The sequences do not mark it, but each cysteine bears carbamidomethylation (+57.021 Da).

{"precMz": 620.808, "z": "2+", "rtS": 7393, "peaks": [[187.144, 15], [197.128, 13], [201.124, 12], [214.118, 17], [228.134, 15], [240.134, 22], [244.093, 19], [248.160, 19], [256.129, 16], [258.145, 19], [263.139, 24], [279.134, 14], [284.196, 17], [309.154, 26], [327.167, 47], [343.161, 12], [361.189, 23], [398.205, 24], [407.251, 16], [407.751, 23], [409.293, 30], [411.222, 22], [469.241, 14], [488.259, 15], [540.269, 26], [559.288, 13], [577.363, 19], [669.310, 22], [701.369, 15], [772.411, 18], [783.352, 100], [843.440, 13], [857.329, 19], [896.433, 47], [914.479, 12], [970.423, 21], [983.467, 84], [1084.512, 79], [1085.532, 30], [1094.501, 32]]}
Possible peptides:
#1 (carb)-LTSLNEEYTK: secure, 99%
Calculated mass: 1239.5983 Da
Share of listed intensity explained: 55%
From protein: DNA mismatch repair protein Msh2 (MSH2, P43246)
Organism: Homo sapiens
Observed mass: 1239.601 Da
Order taken from the database: none
Fragment ions: 783.352 (y6) | 983.467 (y8) | 1084.512 (y9) | 896.433 (y7) | 327.167 (b3-H2O) | 1094.501 (b9) | 540.269 (y4) | 669.310 (y5) | 240.134 (b2-H2O) | 411.222 (y3) | 244.093 (internal NE) | 248.160 (y2) | 258.145 (b2) | 228.134 (internal LN) | 201.124 (internal SL)

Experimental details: Sample from Homo sapiens. Sample conditions: run type: fraction series; material: cell lysate tryptic digest; method: 2D SCX-RP UHPLC-MS/MS, long gradients; fraction: SCX flow-through. The peptides come from proteins digested with trypsin. The experiment used HCD for fragmentation.